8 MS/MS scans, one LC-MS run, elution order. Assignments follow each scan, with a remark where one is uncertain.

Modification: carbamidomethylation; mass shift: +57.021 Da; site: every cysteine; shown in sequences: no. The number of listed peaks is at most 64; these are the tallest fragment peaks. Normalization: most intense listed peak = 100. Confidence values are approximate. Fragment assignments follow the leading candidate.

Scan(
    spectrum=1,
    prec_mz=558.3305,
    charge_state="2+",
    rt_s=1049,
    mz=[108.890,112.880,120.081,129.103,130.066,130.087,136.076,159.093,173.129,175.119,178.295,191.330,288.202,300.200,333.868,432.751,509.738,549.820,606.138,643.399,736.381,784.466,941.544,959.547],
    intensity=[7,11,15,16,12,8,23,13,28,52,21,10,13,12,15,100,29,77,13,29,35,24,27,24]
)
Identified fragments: -
Suggested sequence: unassigned

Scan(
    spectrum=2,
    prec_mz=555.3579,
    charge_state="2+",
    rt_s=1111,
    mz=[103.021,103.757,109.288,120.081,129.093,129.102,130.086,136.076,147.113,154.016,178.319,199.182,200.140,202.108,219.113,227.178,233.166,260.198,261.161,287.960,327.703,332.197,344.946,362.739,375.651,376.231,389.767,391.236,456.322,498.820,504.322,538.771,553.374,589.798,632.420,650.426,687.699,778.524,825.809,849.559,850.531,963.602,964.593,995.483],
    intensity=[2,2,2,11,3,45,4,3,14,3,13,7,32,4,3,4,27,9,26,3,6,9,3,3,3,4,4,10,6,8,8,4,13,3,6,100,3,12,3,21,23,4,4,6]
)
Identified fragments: 147.113 [y1], 260.198 [y2], 456.322 [y4], 553.374 [y5], 650.426 [y6], 778.524 [y7], 389.767 [y7++], 849.559 [y8], 498.820 [y9++], 261.161 [b2], 332.197 [b3], 327.703 [b6++], 376.231 [b7++], 850.531 [b8], 963.602 [b9], 129.102 [y1-H2O], 130.086 [y1-NH3], 233.166 [a2], 200.140 [int(AK)], 219.113 [int(FA)], 391.236 [int(PPPV)], 504.322 [int(PPPVI)], 120.081 [F immonium]
Suggested sequence: LFAKPPPVIK
Conf.: firm
Lower-ranked matches: none in contention
Species: Homo sapiens

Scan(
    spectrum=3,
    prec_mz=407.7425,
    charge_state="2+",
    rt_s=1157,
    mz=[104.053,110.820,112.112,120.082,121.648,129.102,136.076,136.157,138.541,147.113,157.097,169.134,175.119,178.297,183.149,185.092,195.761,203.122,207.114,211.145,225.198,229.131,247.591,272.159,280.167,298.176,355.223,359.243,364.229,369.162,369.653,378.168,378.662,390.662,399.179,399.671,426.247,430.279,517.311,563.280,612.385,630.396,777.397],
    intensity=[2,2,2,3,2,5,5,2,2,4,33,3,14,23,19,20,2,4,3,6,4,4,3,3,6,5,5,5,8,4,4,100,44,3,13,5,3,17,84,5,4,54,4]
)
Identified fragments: 175.119 [y1], 359.243 [y3], 430.279 [y4], 517.311 [y5], 630.396 [y6], 364.229 [y7++], 185.092 [b2], 298.176 [b3], 229.131 [y2-NH3], 612.385 [y6-H2O], 355.223 [y7-H2O++], 280.167 [b3-H2O], 157.097 [a2], 183.149 [int(PL-CO)], 211.145 [int(PL)], 272.159 [int(LSA)]
Suggested sequence: SPLSALAR
Conf.: good
Lower-ranked matches: none in contention
Species: Homo sapiens

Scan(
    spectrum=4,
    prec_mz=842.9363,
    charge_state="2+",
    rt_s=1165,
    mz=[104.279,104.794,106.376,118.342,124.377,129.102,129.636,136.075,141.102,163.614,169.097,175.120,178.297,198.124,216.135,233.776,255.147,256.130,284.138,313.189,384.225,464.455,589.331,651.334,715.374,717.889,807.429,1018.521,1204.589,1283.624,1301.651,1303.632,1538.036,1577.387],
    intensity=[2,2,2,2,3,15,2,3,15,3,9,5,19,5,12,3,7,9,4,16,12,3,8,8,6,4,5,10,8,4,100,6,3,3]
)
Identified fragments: 175.120 [y1], 589.331 [y5], 1018.521 [y9], 1204.589 [y10], 1301.651 [y11], 651.334 [y11++], 715.374 [y12++], 807.429 [y14++], 169.097 [b2], 256.130 [b3], 384.225 [b4], 1283.624 [y11-H2O], 141.102 [a2], 198.124 [int(SK-H2O)], 216.135 [int(SK)], 284.138 [int(PW)], 313.189 [int(PSK)]
Suggested sequence: APSKPWSQVDEATIR
Conf.: firm
Lower-ranked matches: none in contention
Species: Homo sapiens

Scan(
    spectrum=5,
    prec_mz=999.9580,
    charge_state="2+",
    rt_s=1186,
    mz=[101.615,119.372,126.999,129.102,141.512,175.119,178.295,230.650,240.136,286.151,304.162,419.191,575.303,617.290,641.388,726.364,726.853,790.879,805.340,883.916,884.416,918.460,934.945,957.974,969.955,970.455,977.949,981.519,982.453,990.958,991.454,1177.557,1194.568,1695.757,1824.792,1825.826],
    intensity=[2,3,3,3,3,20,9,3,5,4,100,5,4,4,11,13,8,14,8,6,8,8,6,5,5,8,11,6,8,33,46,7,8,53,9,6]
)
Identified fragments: 175.119 [y1], 304.162 [y2], 419.191 [y3], 918.460 [y7], 1194.568 [y9], 726.364 [y11++], 883.916 [y14++], 805.340 [b7], 790.879 [b13++], 1695.757 [b14], 1824.792 [b15], 286.151 [y2-H2O], 1177.557 [y9-NH3], 990.958 [precursor-H2O++], 991.454 [precursor-NH3++], 884.416 [y14++ 13C]
Suggested sequence: MTGEEKEFETIERDER
Conf.: good
Lower-ranked matches: none in contention
Species: Homo sapiens

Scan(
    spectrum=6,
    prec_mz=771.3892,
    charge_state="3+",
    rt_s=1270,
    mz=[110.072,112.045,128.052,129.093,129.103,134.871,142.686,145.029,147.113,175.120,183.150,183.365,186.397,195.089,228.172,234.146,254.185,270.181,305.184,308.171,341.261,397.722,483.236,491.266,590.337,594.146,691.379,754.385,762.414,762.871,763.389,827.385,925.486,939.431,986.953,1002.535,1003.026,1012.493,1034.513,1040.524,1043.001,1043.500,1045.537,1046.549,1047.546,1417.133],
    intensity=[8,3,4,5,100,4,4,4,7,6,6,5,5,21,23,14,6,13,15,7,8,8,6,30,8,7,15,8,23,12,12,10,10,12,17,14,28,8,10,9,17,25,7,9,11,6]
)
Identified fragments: 147.113 [y1], 234.146 [y2], 305.184 [y3], 491.266 [y4], 590.337 [y5], 691.379 [y6], 762.414 [y7], 925.486 [y8], 1043.001 [y18++], 228.172 [b2], 341.261 [b3], 129.103 [y1-H2O], 110.072 [H immonium], 1043.500 [y18++ 13C]
Suggested sequence: VKLFTAHNNM[Oxidation]TNYATVWASK
Conf.: firm
Lower-ranked matches: none in contention
Species: Homo sapiens

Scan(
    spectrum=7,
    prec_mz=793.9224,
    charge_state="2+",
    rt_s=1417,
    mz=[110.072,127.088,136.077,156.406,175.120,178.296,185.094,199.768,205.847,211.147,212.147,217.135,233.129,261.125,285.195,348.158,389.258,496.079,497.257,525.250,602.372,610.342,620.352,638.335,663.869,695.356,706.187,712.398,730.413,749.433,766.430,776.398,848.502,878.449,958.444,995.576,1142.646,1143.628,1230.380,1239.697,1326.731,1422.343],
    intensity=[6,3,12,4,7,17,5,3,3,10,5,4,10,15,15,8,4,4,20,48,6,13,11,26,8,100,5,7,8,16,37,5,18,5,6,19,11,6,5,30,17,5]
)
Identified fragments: 175.120 [y1], 602.372 [y5], 749.433 [y6], 848.502 [y7], 995.576 [y8], 1142.646 [y9], 1239.697 [y10], 620.352 [y10++], 1326.731 [y11], 663.869 [y11++], 712.398 [y12++], 261.125 [b2], 348.158 [b3], 233.129 [a2], 638.335 [int(PFFVF)], 695.356 [int(PFFVFG)], 136.077 [Y immonium]
Suggested sequence: YPSPFFVFGEKIR
Conf.: firm
Lower-ranked matches: none in contention
Species: Homo sapiens

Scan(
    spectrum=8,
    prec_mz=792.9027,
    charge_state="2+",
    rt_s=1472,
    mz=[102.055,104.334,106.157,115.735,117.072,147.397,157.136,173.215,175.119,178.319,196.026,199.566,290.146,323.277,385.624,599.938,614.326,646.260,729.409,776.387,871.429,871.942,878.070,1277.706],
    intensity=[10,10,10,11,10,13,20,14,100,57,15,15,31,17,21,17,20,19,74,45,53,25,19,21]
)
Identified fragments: -
Suggested sequence: not identified

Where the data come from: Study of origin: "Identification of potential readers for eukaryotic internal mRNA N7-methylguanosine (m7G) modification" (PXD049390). Biological source: Homo sapiens. Sample conditions: strain: HepG2; material: cell lysate; extract: biotinylated RNA probe streptavidin pull-down; fraction: gel band 02. Cleaved with trypsin. Measurements were performed with Orbitrap Fusion Lumos as the instrument.